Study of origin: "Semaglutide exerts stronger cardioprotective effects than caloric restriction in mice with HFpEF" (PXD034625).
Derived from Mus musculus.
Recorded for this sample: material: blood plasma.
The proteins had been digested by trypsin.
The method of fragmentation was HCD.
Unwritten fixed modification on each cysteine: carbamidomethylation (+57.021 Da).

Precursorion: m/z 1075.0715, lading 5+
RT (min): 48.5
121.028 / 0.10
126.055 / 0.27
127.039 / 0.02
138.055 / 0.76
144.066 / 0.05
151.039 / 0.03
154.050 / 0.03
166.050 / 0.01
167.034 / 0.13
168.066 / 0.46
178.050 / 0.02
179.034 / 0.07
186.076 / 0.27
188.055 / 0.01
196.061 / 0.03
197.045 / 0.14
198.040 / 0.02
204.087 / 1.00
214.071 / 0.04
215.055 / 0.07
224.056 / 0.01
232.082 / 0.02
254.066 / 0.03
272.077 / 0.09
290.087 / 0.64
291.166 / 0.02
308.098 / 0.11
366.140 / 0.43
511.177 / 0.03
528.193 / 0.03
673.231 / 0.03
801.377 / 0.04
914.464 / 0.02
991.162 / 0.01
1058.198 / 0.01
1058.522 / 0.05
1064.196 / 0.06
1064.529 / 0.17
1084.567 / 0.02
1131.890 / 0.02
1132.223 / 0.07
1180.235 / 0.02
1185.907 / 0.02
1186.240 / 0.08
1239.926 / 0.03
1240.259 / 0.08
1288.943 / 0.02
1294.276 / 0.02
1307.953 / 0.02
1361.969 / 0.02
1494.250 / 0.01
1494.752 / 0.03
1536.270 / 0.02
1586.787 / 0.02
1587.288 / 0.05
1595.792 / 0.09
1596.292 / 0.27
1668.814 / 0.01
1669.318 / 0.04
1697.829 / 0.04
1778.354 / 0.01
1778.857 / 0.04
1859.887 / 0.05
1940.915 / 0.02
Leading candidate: none found